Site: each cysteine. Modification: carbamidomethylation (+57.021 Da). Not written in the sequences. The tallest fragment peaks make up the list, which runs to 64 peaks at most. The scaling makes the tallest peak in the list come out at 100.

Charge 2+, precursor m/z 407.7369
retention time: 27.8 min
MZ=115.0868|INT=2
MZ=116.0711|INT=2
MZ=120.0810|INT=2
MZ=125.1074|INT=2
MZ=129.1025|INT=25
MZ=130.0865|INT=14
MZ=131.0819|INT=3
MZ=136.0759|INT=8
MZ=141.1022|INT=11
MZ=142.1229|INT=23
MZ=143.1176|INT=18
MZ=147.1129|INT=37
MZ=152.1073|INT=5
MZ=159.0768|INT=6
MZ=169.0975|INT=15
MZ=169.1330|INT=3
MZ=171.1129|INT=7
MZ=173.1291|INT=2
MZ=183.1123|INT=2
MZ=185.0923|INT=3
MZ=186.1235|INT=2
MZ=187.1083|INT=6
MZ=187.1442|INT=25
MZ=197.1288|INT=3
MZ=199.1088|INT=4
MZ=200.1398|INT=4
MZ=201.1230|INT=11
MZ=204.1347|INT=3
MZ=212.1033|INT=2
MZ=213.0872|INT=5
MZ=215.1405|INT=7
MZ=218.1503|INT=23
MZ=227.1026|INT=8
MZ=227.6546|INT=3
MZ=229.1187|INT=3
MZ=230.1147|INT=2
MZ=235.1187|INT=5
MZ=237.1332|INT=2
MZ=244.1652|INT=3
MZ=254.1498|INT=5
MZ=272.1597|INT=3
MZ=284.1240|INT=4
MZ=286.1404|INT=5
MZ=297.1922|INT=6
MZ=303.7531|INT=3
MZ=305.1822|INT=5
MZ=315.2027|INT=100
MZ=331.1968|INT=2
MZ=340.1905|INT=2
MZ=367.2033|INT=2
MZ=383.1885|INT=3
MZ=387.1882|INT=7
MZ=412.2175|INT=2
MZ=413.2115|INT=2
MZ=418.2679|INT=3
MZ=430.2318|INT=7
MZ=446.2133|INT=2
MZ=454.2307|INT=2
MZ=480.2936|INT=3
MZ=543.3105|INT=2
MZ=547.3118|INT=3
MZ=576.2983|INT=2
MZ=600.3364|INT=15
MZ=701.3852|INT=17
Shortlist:
#1 ITGLDPAK (high)
Modifications: none | Elemental formula: C36H63N9O12 | Monoisotopic mass: 813.4596 Da | Bonds covered: 7 of 7 | Neutral mass: 813.459 Da | Residues whose order the peaks leave open: none
Identified fragments: y(1) at 147.1129, y(2) at 218.1503, y(3) at 315.2027, y(4) at 430.2318, y(5) at 543.3105, y(6) at 600.3364, y(7) at 701.3852, b(2) at 215.1405, b(3) at 272.1597, y(1)-H2O at 129.1025, y(1)-NH3 at 130.0865, y(2)-H2O at 200.1398, y(2)-NH3 at 201.1230, y(3)-H2O at 297.1922, y(4)-H2O at 412.2175, b(2)-H2O at 197.1288, b(3)-H2O at 254.1498, a(2) at 187.1442, a(3) at 244.1652, int TG-CO at 131.0819, int PA-CO at 141.1022, int GL-CO at 143.1176, int TG at 159.0768, int PA at 169.0975, int GL at 171.1129, int DP-CO at 185.0923, int DP at 213.0872, int LD at 229.1187, int DPA at 284.1240, int GLD at 286.1404, int TGLD at 387.1882

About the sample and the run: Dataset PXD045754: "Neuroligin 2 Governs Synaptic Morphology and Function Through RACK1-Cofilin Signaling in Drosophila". Biological source: Drosophila melanogaster. Experimental condition: extract: affinity pull-down. The peptides come from proteins digested with trypsin. Instrument: Q Exactive, HCD.